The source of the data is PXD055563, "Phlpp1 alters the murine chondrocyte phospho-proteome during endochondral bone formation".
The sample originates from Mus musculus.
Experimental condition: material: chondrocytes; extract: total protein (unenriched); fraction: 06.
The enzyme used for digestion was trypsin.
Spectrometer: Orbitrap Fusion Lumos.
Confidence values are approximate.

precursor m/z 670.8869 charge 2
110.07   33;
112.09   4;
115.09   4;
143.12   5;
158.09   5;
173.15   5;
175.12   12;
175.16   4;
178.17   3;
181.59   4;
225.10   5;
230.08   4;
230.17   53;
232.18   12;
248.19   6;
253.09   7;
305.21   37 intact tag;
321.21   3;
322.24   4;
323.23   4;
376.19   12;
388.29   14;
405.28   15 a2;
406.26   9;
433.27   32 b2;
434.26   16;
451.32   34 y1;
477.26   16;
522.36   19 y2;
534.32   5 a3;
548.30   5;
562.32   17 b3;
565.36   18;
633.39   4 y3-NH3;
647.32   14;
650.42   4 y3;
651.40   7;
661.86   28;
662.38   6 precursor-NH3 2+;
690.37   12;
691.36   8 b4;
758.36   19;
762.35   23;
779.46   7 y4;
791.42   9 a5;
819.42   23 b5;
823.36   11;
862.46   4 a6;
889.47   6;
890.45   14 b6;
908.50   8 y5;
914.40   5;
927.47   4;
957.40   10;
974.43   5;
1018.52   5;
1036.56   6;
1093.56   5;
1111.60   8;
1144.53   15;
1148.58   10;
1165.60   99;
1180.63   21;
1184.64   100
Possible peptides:
1. [TMTpro]-AGEEQAK[TMTpro], fairly confident
Modifications: a TMTpro tag on the N-terminus and a TMTpro tag on K7; Molecular formula: C45[13C]14H99N11[15N]4O19; Monoisotopic mass: 1339.7593 Da; Precursor error: -0.0 ppm; Intensity explained: 26%; Bonds covered: 5 of 6; Protein's organism: Mus musculus